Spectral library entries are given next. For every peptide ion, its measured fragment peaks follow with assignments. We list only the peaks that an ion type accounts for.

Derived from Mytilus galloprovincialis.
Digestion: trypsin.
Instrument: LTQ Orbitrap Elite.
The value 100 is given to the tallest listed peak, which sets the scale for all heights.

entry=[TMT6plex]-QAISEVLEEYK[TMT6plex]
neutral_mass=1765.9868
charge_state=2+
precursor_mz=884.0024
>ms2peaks
136.08	4 = immonium Y
230.17	100 = tag ion
316.15	7 = int SEV
330.23	28 = a(1)
358.23	56 = b(1)
376.28	22 = y(1)
401.27	14 = a(2)
429.27	41 = b(2)
514.35	12 = a(3)
539.34	16 = y(2)
542.35	29 = b(3)
612.35	5 = b(4)-NH3
629.38	14 = b(4)
668.38	14 = y(3)
730.43	11 = a(5)
758.42	41 = b(5)
780.40	4 = y(4)-NH3
797.42	6 = y(4)
857.49	19 = b(6)
910.50	6 = y(5)
970.57	9 = b(7)
1009.57	3 = y(6)
1099.61	7 = b(8)
1225.64	11 = y(8)
1228.67	4 = b(9)
Estimated probability: 99%

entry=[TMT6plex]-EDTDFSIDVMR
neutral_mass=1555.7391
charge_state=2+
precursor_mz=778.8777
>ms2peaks
102.05	9 = immonium E
104.05	16 = immonium M
120.08	31 = immonium F
158.09	12 = y(1)-NH3
175.12	76 = y(1)
230.17	67 = tag ion
289.13	31 = y(2)-NH3
306.16	14 = y(2)
316.15	10 = int SID
331.22	15 = a(1)
332.11	7 = int DTD
359.21	14 = b(1)
364.15	6 = int TDF
405.23	87 = y(3)
463.22	16 = int DFSI
474.24	42 = b(2)
479.18	7 = int DTDF
503.23	13 = y(4)-NH3
520.26	13 = y(4)
547.30	7 = a(3)
690.31	100 = b(4)
720.37	9 = y(6)
809.38	10 = a(5)
837.38	24 = b(5)
867.44	58 = y(7)
896.43	9 = a(6)
906.40	25 = b(6)-H2O
924.42	58 = b(6)
1083.51	19 = y(9)
1152.52	43 = b(8)
1198.54	12 = y(10)
Estimated probability: 99%

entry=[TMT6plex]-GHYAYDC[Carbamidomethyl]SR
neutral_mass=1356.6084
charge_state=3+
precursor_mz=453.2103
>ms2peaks
110.07	11 = immonium H
112.09	1 = immonium R-NH3
133.04	4 = immonium C(cam)
136.08	100 = immonium Y
158.09	7 = y(1)-NH3
175.12	12 = y(1)
207.11	5 = int YA-CO
212.63	4 = b(2)²⁺
220.08	2 = int C[Carbamidomethyl]S-CO
230.17	13 = tag ion
235.11	2 = int YA
245.12	5 = y(2)-NH3
248.07	3 = int C[Carbamidomethyl]S
259.20	5 = a(1)
262.15	3 = y(2)
276.06	4 = int DC[Carbamidomethyl]
279.10	2 = int YD
287.19	21 = b(1)
350.13	2 = int AYD
396.26	47 = a(2)
405.16	5 = y(3)-NH3
422.18	15 = y(3)
424.25	52 = b(2)
520.18	2 = y(4)-NH3
537.21	10 = y(4)
559.32	1 = a(3)
587.31	4 = b(3)
658.35	1 = b(4)
700.27	14 = y(5)
754.29	1 = y(6)-NH3
771.31	11 = y(6)
934.37	2 = y(7)
Estimated probability: 99%